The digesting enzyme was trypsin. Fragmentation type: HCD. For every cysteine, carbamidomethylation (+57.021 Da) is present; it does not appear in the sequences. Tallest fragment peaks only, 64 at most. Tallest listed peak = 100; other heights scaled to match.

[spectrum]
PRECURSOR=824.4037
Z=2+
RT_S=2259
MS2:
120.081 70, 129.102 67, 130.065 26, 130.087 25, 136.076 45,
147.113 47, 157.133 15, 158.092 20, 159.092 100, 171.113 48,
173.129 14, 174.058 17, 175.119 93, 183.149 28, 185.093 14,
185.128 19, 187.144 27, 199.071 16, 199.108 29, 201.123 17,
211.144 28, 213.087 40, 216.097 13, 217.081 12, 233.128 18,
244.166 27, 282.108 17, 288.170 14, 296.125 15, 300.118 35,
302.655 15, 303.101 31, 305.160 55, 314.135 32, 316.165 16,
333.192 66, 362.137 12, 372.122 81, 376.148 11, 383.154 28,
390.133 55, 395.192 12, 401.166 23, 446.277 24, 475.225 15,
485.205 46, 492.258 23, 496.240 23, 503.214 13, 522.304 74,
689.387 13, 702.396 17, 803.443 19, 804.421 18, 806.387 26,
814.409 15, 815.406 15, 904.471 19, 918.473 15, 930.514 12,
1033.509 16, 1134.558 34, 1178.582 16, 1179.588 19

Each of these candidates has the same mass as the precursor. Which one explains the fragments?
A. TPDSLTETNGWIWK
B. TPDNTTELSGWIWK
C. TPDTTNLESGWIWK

TPDSLTETNGWIWK, candidate A. The b and y ions that match come to 9 for A, 6 for B and 6 for C.

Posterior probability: 0.99
Fragment matches: 147.11 (y1+); 333.19 (y2+); 446.28 (y3+); 904.47 (y7+); 1033.51 (y8+); 1134.56 (y9+); 199.11 (b2+); 314.14 (b3+); 401.17 (b4+); 129.10 (y1-H2O+); 130.09 (y1-NH3+); 316.17 (y2-NH3+); 296.13 (b3-H2O+); 383.15 (b4-H2O+); 496.24 (b5-H2O+); 171.11 (a2+); 815.41 (p-H2O++); 282.11 (internal-PDS-H2O); 300.12 (internal-PDS); 159.09 (W immonium)